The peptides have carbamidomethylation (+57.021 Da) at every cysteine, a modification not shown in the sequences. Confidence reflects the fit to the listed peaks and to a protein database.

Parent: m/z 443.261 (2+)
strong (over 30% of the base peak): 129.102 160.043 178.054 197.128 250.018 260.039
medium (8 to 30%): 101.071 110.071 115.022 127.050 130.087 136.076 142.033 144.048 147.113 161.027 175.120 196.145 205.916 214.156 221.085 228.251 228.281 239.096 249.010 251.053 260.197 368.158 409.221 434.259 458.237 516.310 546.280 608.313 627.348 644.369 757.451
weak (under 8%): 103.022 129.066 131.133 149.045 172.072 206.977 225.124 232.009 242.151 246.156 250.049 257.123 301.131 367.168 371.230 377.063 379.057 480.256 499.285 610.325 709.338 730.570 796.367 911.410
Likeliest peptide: QLQQQIK
Estimated probability: 75%
Next best: QLQQQLK (prob. 20%)
These differ only by I and L, which have the same mass.
Peak labels (best match): y1-H2O 129.102; y1 147.113; a1 101.071; y1-NH3 130.087; y5-NH3 627.348; a2 214.156; b5-H2O 608.313; precursor-H2O^2 434.259; y6 757.451; y4 516.310; y5 644.369; y2 260.197; y4-NH3 499.285; y3-NH3 371.230; b2-NH3 225.124; b4-H2O 480.256; b2 242.151

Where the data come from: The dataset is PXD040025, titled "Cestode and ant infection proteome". Origin (species): Temnothorax nylanderi. Proteins were digested with trypsin. Instrument: Q Exactive HF, HCD.